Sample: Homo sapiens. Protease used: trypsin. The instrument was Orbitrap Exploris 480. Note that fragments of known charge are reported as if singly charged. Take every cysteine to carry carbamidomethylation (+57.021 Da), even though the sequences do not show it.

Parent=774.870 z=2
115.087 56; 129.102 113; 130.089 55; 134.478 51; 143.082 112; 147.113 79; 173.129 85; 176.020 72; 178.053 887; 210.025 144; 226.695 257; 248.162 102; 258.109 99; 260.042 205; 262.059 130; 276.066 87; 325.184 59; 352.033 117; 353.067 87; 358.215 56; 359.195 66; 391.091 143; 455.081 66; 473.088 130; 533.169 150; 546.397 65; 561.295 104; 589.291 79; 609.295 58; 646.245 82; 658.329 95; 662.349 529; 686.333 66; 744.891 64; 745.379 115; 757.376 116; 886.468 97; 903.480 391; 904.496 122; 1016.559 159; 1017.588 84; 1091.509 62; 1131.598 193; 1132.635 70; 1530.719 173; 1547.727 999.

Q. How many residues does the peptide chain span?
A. The peptide is 14 residues long.

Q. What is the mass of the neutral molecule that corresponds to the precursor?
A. M = (m/z − 1.00728) × 2 = 1547.725 Da.

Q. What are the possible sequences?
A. AADCDLQITNAQTK - 0.99

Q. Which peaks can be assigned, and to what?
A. y1 = 147.113, y2 = 248.162, y5 = 561.295, y6 = 662.349, y8 = 903.480, y9 = 1016.559, y10 = 1131.598, b2 = 143.082, b3 = 258.109, b5 = 533.169, b6 = 646.245, y1-H2O = 129.102, y1-NH3 = 130.089, y3-H2O = 358.215, y3-NH3 = 359.195, y8-NH3 = 886.468, a2 = 115.087, internal-DCD = 391.091

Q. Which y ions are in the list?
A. y1, y2, y5, y6, y8, y9 and y10.

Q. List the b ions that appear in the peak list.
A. b2, b3, b5 and b6.